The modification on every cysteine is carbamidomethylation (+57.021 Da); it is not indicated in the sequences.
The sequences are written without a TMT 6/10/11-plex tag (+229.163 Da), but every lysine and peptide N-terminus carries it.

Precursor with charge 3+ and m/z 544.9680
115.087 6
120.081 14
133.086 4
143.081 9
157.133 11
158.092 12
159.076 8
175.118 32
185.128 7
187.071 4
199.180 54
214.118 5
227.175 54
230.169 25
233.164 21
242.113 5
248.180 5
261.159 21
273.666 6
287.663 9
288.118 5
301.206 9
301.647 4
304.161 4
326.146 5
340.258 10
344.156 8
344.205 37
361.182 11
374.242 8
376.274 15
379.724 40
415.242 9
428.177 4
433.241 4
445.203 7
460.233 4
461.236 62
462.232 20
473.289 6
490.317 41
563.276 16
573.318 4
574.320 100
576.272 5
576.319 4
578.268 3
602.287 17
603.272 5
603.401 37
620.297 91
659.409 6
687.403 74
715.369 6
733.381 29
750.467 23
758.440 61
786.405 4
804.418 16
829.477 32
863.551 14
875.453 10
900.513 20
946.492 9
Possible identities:
#1 ACLLAAALGTTGER, probability 0.99
PTMs: only the fixed ones
Formula: C66[13C]4H122N19[15N]O22S
Monoisotopic mass: 1631.8868 Da
Precursor error: -2.8 ppm
Matched intensity: 71%
Bonds covered: 13 of 13
Observed mass: 1631.882 Da
Interpreted peaks: 115.087 [internal-AA-CO] | 143.081 [internal-AA] | 157.133 [internal-LA-CO] | 158.092 [y1-NH3] | 159.076 [internal-GT] | 175.118 [y1] | 185.128 [internal-LA] | 187.071 [internal-GE] | 199.180 [internal-LL-CO] | 214.118 [internal-AAA] | 227.175 [internal-LL] | 230.169 [tag ion] | 288.118 [internal-TGE] | 301.206 [b1] | 301.647 [y6-H2O(2+)] | 304.161 [y2] | 344.156 [y3-NH3] | 361.182 [y3] | 433.241 [a2] | 445.203 [y4-NH3] | 461.236 [b2] | 462.232 [y4] | 563.276 [y5] | 574.320 [b3] | 602.287 [y6-H2O] | 603.272 [y6-NH3] | 620.297 [y6] | 659.409 [a4] | 687.403 [b4] | 715.369 [y7-H2O] | 733.381 [y7] | 758.440 [b5] | 786.405 [y8-H2O] | 804.418 [y8] | 829.477 [b6] | 875.453 [y9] | 900.513 [b7] | 946.492 [y10]

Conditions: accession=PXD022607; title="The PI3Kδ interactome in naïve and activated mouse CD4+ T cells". Species of origin: Mus musculus. Conditions of this sample: material: CD4+ T cell blasts; extract: streptavidin affinity purification; mixed: p110δ-AviTag vs control pull-down, unstimulated vs TCR-stimulated. Proteolytic enzyme: trypsin. The fragmentation method was HCD, and the measurements were made on Q Exactive Plus.